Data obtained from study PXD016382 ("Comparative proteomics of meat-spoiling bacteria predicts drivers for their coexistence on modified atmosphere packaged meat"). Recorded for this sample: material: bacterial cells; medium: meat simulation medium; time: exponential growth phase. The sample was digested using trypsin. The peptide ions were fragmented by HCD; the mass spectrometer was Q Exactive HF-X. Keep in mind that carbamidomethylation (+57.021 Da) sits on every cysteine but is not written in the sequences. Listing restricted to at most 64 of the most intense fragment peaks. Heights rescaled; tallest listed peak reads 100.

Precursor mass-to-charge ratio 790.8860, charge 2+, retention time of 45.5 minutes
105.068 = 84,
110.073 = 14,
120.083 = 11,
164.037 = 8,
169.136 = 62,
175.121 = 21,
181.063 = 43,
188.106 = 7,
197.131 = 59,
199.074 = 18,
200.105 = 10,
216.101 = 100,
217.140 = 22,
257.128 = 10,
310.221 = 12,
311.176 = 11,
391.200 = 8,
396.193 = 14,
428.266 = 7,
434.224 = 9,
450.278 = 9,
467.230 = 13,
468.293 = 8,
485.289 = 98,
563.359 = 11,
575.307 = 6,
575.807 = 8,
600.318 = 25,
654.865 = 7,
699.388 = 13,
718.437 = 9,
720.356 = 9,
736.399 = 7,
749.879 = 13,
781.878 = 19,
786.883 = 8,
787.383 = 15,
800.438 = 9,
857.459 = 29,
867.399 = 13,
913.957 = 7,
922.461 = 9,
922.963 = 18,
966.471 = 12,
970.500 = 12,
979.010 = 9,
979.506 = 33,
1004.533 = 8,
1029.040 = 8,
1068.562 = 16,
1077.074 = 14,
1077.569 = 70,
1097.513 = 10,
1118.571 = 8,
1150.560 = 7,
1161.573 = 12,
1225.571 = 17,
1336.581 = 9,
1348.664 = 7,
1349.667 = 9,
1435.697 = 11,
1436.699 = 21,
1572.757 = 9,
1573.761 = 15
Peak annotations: y1 +R at 175.121, y3 +SE at 391.200, y6 +SEI at 720.356, y7 +M(+15.99) at 867.399, y8 +V at 966.471, y9 +M at 1097.513, y11 +GA at 1225.571, b2 +QA at 200.105, b3 +G at 257.128, y11-CH4SO at 1161.573, b5-NH3 at 396.193, b6-NH3 at 467.230, prec-H2O 2+ at 781.878
Call: QAGVGAMVM(+15.99)SEISER
Match probability: 0.90
Modified residues: oxidation on M9 | Chemical formula: C63H109N19O24S2 | Calculated mass: 1579.7334 Da | Backbone bonds with an ion: 9 of 14 | Measured neutral mass: 1579.757 Da